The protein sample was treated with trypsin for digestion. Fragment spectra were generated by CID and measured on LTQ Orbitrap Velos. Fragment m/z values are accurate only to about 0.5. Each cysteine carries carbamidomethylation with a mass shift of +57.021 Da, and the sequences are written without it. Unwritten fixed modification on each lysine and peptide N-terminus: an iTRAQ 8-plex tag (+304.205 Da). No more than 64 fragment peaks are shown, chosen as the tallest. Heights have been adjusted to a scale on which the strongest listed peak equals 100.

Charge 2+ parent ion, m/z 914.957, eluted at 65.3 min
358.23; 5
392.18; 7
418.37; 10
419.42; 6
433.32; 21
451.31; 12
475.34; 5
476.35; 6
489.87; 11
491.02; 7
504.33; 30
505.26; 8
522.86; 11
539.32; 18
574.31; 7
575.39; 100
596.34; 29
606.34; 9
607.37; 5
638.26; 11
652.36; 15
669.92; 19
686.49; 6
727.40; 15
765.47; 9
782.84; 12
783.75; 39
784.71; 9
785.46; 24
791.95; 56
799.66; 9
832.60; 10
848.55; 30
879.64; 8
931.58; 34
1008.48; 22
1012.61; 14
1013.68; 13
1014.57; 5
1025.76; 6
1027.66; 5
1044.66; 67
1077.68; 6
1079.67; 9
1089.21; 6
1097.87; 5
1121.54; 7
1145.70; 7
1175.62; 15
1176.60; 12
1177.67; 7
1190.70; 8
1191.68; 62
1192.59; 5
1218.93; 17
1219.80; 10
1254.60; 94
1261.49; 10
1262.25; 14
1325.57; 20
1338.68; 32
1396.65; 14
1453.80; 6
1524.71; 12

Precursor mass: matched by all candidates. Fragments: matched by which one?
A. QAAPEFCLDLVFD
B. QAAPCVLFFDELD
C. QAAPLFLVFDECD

B.

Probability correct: 99%
Labelled peaks: 638.26 -> y5, 785.46 -> y6, 1254.60 -> y10, 1325.57 -> y11, 1396.65 -> y12, 433.32 -> b1, 504.33 -> b2, 575.39 -> b3, 832.60 -> b5, 931.58 -> b6, 1044.66 -> b7, 1191.68 -> b8, 1338.68 -> b9, 1453.80 -> b10, 358.23 -> y3-H2O, 1027.66 -> b7-NH3, 476.35 -> a2, 505.26 -> b2 M+1, 1192.59 -> b8 M+1